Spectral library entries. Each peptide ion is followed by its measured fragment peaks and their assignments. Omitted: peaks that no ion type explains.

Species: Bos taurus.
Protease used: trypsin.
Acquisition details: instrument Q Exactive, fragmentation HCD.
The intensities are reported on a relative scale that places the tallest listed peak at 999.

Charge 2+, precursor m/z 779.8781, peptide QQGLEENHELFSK
Mz 147.113 Int 100 y1
Mz 216.132 Int 62 y2-H2O
Mz 234.145 Int 135 y2
Mz 244.093 Int 86 int EN
Mz 297.120 Int 110 b3-NH3
Mz 381.213 Int 97 y3
Mz 410.204 Int 61 b4-NH3
Mz 494.301 Int 73 y4
Mz 524.225 Int 86 b9-H2O(2+)
Mz 651.820 Int 84 y11(2+)
Mz 760.398 Int 57 y6
Mz 770.873 Int 507 parent-H2O(2+)
Mz 771.369 Int 999 parent-NH3(2+)
Mz 874.439 Int 54 y7
Mz 918.405 Int 55 b8-H2O
Mz 1003.474 Int 108 y8
Mz 1048.439 Int 94 b9-NH3
Mz 1132.522 Int 102 y9
Mz 1302.633 Int 109 y11
Confidence: high, 99%

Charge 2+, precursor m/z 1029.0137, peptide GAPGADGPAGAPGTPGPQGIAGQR
Mz 175.119 Int 46 y1
Mz 341.145 Int 173 int PGAD
Mz 354.178 Int 73 b5
Mz 360.196 Int 85 y3
Mz 431.236 Int 109 y4
Mz 451.194 Int 47 b6-H2O
Mz 469.201 Int 49 b6
Mz 618.327 Int 69 y13(2+)
Mz 676.307 Int 103 b9-H2O
Mz 694.315 Int 166 b9
Mz 766.402 Int 48 y17(2+)
Mz 794.919 Int 120 y18(2+)
Mz 804.364 Int 155 b11-H2O
Mz 822.372 Int 272 b11
Mz 955.985 Int 100 y22-H2O(2+)
Mz 956.469 Int 72 y22-NH3(2+)
Mz 964.985 Int 572 y22(2+)
Mz 980.528 Int 465 y10
Mz 1020.500 Int 64 parent-NH3(2+)
Mz 1077.492 Int 85 b14
Mz 1081.573 Int 49 y11
Mz 1235.650 Int 999 y13
Mz 1306.687 Int 75 y14
Mz 1363.710 Int 147 y15
Mz 1531.793 Int 72 y17
Mz 1588.827 Int 78 y18
Mz 1703.844 Int 55 y19
Confidence: high, 99%

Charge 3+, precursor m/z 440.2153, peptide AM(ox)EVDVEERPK
Mz 147.113 Int 999 y1
Mz 155.081 Int 441 b2-CH4SO
Mz 219.080 Int 263 b2
Mz 244.165 Int 244 y2
Mz 418.882 Int 257 parent-CH4SO(3+)
Mz 486.265 Int 288 y8(2+)
Mz 529.309 Int 609 y4
Mz 550.784 Int 266 y9(2+)
Mz 640.331 Int 250 y5-H2O
Mz 658.354 Int 826 y5
Mz 757.417 Int 299 y6
Mz 872.450 Int 656 y7
Confidence: high, 99%

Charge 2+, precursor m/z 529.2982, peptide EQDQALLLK
Mz 147.113 Int 999 y1
Mz 240.098 Int 473 b2-H2O
Mz 260.197 Int 779 y2
Mz 373.280 Int 293 y3
Mz 554.219 Int 325 b5-H2O
Mz 557.402 Int 394 y5
Mz 800.487 Int 382 y7
Confidence: high, 99%